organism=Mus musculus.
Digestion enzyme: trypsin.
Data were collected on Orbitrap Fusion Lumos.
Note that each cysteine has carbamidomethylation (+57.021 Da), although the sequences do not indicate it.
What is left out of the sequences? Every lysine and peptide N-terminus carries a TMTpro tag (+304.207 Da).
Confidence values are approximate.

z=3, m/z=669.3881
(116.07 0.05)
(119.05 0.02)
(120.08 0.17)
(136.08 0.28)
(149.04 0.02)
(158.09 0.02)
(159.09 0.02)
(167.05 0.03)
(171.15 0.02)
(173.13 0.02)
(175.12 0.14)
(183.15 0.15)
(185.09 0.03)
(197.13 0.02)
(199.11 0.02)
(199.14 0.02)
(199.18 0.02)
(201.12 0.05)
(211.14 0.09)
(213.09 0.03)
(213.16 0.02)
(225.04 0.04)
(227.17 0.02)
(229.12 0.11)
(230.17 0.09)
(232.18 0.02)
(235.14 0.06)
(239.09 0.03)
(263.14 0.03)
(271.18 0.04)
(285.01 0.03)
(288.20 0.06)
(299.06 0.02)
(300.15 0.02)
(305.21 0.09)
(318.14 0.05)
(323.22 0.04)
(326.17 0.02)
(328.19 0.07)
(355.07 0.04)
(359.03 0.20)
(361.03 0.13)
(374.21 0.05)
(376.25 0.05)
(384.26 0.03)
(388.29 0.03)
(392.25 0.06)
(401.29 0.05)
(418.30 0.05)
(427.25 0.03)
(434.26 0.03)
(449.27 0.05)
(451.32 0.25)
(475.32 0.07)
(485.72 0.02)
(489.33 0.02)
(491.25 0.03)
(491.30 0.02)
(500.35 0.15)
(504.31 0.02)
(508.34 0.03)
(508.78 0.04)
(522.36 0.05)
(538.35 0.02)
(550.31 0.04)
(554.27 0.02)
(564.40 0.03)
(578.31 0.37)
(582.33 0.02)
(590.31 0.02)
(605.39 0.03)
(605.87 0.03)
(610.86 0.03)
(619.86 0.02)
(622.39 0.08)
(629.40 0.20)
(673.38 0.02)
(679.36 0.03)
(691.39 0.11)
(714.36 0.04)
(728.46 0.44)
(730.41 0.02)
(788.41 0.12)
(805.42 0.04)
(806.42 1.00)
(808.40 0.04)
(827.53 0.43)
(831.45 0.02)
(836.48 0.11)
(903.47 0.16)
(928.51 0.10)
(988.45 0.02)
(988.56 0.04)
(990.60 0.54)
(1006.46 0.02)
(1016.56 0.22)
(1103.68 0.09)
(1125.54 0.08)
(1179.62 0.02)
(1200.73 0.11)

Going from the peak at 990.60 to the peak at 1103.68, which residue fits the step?
A residue mass of 113.08, that of leucine or isoleucine (L/I), matches the observed gap of 113.08.

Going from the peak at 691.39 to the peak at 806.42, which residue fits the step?
A difference of 115.03 is observed; it matches aspartate (D), residue mass 115.03.

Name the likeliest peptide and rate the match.
SGELDPLYVVEVLLR
Certainty: 0.99
Lower-ranked matches: none

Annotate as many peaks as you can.
806.42 = b5, 990.60 = y8, 728.46 = y6, 827.53 = y7, 578.31 = b3, 136.08 = Y immonium, 1016.56 = b7, 629.40 = y5, 903.47 = b6, 500.35 = y4, 183.15 = PL-28 internal, 175.12 = y1, 788.41 = b5-18, 691.39 = b4, 1200.73 = y10, 229.12 = LD internal, 305.21 = cleaved tag, 211.14 = PL internal, 1103.68 = y9, 328.19 = VVE internal, 235.14 = YV-28 internal, 392.25 = b1, 288.20 = y2, 401.29 = y3, 449.27 = b2, 374.21 = PLY internal, 201.12 = LD-28 internal, 988.56 = a7, 550.31 = a3, 271.18 = y2-17, 263.14 = YV internal, 213.09 = DP internal, 491.25 = YVVE internal, 185.09 = DP-28 internal, 384.26 = y3-17, 427.25 = VVEV internal, 158.09 = y1-17, 171.15 = VV-28 internal, 326.17 = LDP internal, 673.38 = b4-18, 1179.62 = b8, 227.17 = LL internal, 199.14 = VV internal, 300.15 = GEL internal, 213.16 = VL internal, 199.18 = LL-28 internal